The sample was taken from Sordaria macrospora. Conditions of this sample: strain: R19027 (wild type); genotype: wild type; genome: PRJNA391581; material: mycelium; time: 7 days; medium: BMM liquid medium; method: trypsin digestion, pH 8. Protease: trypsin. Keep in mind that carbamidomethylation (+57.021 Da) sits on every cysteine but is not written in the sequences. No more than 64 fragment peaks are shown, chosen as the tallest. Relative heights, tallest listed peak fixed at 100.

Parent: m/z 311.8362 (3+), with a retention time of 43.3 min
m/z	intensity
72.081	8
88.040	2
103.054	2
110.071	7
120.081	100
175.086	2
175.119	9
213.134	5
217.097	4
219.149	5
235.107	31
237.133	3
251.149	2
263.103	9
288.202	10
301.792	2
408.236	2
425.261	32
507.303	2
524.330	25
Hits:
* FDFVHIR, tentative
* FDFVHLR, tentative
Identified fragments, taking the likeliest candidate:
72.08 immonium V
88.04 immonium D
110.07 immonium H
120.08 immonium F
175.12 y1
213.13 y3(2+)
235.11 a2
237.13 VH internal
251.15 HI internal
263.10 b2
288.20 y2
408.24 y3-NH3
425.26 y3
507.30 y4-NH3
524.33 y4